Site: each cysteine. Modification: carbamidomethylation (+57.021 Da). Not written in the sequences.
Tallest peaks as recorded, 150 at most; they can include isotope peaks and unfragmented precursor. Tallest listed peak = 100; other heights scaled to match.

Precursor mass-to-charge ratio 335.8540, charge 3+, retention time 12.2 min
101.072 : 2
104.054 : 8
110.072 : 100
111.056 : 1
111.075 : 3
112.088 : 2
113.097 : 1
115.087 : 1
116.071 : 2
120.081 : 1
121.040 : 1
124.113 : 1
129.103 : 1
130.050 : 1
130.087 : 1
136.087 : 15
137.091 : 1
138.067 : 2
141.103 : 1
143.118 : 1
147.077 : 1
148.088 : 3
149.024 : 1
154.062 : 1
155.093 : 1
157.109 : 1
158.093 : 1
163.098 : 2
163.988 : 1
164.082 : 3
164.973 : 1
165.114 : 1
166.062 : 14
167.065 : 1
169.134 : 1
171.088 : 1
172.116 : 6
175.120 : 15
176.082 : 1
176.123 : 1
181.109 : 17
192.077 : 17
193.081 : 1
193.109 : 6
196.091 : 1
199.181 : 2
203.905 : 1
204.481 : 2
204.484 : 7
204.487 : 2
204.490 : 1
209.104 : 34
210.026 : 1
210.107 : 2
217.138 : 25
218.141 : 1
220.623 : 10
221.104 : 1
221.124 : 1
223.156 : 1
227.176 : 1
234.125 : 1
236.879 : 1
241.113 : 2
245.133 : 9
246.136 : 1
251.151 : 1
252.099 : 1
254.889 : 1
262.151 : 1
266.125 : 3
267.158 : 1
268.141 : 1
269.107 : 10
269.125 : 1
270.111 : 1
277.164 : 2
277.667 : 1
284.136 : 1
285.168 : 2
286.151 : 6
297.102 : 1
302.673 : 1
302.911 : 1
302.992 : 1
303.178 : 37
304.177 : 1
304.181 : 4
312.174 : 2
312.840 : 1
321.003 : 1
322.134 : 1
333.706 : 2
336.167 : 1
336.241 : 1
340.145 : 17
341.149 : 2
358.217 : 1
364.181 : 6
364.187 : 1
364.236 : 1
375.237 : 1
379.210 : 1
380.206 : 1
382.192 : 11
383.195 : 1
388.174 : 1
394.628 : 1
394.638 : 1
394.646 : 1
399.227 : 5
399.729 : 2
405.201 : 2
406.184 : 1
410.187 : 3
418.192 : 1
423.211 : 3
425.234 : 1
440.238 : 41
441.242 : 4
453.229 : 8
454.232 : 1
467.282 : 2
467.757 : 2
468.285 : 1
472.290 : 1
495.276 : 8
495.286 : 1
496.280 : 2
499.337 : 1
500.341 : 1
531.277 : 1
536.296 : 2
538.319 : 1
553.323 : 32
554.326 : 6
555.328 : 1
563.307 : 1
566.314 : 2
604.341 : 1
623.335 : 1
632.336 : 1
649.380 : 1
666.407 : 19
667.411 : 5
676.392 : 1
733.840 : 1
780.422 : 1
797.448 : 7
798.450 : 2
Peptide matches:
#1 AHMLLHQR (confidence 0.99)
Matched intensity: 79%
From protein: Zinc finger protein 467 (ZNF467, Q7Z7K2)
Protein positions: 201-208
Taxon: Homo sapiens
Order not fixed by the main ion series: none
Fragment ions: 175.120 y1 +R, 303.178 y2 +Q, 440.238 y3 +H, 220.623 y3²⁺, 553.323 y4 +L, 277.164 y4²⁺, 666.407 y5 +L, 333.706 y5²⁺, 797.448 y6 +M, 399.227 y6²⁺, 467.757 y7²⁺ +H, 312.174 y7³⁺, 209.104 b2 +AH, 340.145 b3 +M, 453.229 b4 +L, 566.314 b5 +L, 157.109 y1-H2O, 158.093 y1-NH3, 285.168 y2-H2O, 286.151 y2-NH3, 423.211 y3-NH3, 536.296 y4-NH3, 649.380 y5-NH3, 780.422 y6-NH3, 322.134 b3-H2O, 181.109 a2, 425.234 a4, 538.319 a5, 199.181 internal LL-CO, 217.138 internal ML-CO, 223.156 internal LH-CO, 227.176 internal LL, 241.113 internal HM-CO, 245.133 internal ML, 251.151 internal LH, 266.125 internal HQ, 269.107 internal HM, 358.217 internal MLL, 364.236 internal LLH, 379.210 internal LHQ, 382.192 internal HML, 495.276 internal HMLL, 101.072 immonium Q, 104.054 immonium M, 110.072 immonium H, 112.088 immonium R-NH3, 111.075 immonium H+i, 176.123 y1+i, 210.107 b2+i, 218.141 internal ML-CO+i, 221.124 y3²⁺+i, 246.136 internal ML+i, 270.111 internal HM+i, 277.667 y4²⁺+i, 304.181 y2+i, 341.149 b3+i, 383.195 internal HML+i, 399.729 y6²⁺+i, 441.242 y3+i, 454.232 b4+i, 496.280 internal HMLL+i, 554.326 y4+i, 555.328 y4+2i, 667.411 y5+i, 798.450 y6+i

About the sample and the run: The origin of the sample is Homo sapiens. Sample details: strain: U2OS; material: cells; method: Q Exactive HF; fraction: F4. Enzyme: trypsin. Method used for fragmentation: HCD.